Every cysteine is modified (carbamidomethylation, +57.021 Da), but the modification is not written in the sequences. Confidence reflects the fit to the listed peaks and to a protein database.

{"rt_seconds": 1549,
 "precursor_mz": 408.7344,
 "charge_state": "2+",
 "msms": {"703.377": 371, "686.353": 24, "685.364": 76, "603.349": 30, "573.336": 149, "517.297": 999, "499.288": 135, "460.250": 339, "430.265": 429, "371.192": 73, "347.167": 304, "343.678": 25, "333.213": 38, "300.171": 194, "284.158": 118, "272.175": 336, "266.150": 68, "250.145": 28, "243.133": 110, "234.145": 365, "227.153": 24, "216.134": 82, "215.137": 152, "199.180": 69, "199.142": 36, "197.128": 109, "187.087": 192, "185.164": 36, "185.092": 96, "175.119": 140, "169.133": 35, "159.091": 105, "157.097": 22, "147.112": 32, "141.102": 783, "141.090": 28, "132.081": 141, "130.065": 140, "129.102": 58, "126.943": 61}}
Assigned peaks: 129.102 [y1-H2O], 147.112 [y1], 157.097 [int SP-CO], 159.091 [immonium W], 169.133 [int PV-CO], 185.092 [int SP], 197.128 [int PV], 216.134 [y2-H2O], 234.145 [y2], 250.145 [y5-H2O++], 266.150 [int SPV-H2O], 272.175 [a2], 284.158 [int SPV], 300.171 [b2], 333.213 [y3], 343.678 [y6-NH3++], 371.192 [int SPVS], 430.265 [y4], 499.288 [y5-H2O], 517.297 [y5], 685.364 [y6-H2O], 686.353 [y6-NH3], 703.377 [y6]
Interpretation: LWSPVSK
Confidence: weak
Other candidates: IWSPVSK [weak]
Mass alone cannot separate the I and L versions.
Measured neutral mass: 815.454 Da

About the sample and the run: The peptides result from digestion with trypsin. Fragmented by HCD.